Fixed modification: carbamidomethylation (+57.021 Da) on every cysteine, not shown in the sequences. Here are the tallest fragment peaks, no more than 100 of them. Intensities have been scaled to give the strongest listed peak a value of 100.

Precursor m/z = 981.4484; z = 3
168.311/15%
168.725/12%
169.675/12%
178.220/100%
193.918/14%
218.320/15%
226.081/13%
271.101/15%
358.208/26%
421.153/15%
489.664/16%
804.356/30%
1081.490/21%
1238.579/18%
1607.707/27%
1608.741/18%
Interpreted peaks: y3 +PNK 358.21, y10 1081.49, y15 1607.71, y15(2+) 804.36, b3-18 271.10
Rank 1: NSSK[GG]VTESASVMPSQDVSGSEDTFPNK, 60%

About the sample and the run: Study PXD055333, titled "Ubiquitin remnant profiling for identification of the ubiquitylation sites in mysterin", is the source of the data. The biological material was derived from Homo sapiens. Conditions of this sample: strain: HEK293T; material: cells; genotype: mysterin wild type overexpression; extract: K-ε-GG ubiquitin remnant peptide enrichment. The protease used was trypsin. Precursors were fragmented using HCD; instrument: Orbitrap Fusion Lumos.